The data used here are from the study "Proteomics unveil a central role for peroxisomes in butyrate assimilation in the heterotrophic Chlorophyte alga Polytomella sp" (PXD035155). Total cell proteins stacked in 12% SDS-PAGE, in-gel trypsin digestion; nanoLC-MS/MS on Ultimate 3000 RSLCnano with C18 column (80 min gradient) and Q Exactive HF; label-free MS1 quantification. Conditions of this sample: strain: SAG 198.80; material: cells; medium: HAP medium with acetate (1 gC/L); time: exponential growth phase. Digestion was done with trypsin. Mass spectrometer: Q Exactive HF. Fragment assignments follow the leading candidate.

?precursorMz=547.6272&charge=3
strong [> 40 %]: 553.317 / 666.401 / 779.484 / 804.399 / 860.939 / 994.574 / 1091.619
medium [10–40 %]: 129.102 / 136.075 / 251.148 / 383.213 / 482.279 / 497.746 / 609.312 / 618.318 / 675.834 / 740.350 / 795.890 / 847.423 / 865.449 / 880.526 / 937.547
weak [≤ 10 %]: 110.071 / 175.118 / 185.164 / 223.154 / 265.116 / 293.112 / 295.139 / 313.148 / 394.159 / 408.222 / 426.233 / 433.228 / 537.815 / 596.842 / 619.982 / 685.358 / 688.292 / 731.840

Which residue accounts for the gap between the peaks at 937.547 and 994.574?
Measured gap 57.027 versus residue mass 57.021: a match to glycine (G).

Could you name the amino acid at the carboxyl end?
Arginine [R].

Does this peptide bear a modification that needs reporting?
The answer is no.

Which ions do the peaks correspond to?
175.118 (y1), 383.213 (y3), 482.279 (y4), 553.317 (y5), 666.401 (y6), 779.484 (y7), 880.526 (y8), 937.547 (y9), 994.574 (y10), 1091.619 (y11), 596.842 (y12^2), 129.102 (a2), 265.116 (int(YE-CO)), 293.112 (int(YE)), 313.148 (int(TPGG)), 394.159 (int(YET)), 426.233 (int(PGGTI)), 110.071 (imm. H), 136.075 (imm. Y)

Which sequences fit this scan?
GVYETPGGTILAVAHR [99%]

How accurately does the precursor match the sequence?
m/z calculated: 547.6300. Resulting error: -5.1 ppm.

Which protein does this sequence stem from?
argininosuccinate synthase (PPAR00522_LOCUS6991, A0A7S0YDN8, Polytomella parva), residues 314 to 329 (other genes whose proteins hold it: 1).

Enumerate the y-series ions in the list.
y1, y3, y4, y5, y6, y7, y8, y9, y10, y11 and y12.

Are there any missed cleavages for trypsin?
Missed sites: 0.